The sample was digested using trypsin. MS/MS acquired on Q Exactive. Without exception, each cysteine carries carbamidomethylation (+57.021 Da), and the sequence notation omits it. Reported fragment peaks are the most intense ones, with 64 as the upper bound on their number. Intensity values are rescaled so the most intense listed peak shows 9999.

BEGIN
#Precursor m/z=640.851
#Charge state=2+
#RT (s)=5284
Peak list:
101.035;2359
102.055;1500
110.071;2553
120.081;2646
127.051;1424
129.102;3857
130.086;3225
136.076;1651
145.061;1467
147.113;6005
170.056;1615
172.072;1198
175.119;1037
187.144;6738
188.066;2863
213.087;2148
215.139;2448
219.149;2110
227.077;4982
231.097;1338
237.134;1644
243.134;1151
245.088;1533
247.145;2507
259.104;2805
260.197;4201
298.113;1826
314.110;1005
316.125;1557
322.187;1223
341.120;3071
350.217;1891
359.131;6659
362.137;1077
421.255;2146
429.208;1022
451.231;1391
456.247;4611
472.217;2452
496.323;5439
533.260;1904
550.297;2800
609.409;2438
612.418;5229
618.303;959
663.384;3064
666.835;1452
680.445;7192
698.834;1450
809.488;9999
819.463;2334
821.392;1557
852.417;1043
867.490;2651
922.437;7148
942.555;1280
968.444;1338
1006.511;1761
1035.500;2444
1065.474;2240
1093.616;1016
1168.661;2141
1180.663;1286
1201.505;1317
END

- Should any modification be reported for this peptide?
  Yes. Present: carbamylation on the N-terminus.

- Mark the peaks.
  101.04 b1; 102.06 E immonium; 110.07 H immonium; 127.05 SG-H2O internal; 129.10 y1-H2O; 130.09 y1-NH3; 145.06 SG internal; 147.11 y1; 170.06 b2-H2O; 172.07 GN internal; 188.07 b2; 215.14 LE-CO internal; 227.08 b3-H2O; 237.13 HV internal; 243.13 LE internal; 245.09 b3; 259.10 SGN internal; 260.20 y2; 322.19 AIH internal; 341.12 b4-H2O; 350.22 IHV internal; 359.13 b4; 421.26 AIHV internal; 451.23 EAIH internal; 472.22 b5; 496.32 y4; 609.41 y5; 680.45 y6; 809.49 y7; 922.44 b9; 1180.66 y11

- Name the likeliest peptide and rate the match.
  {"(carb)-GSGNLEAIHVIK": 0.90}

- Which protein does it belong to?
  T-complex protein 1 subunit beta (Cct2, Q5XIM9), residues 192 to 203.

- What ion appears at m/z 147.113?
  The peak at m/z 147.113 comes from y1, that is, the last residue (K), charge 1+.

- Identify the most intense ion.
  The m/z 809.488 peak is y7, meaning the last 7 residues (EAIHVIK), charge 1+.

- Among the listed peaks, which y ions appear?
  y1, y2, y4, y5, y6, y7 and y11.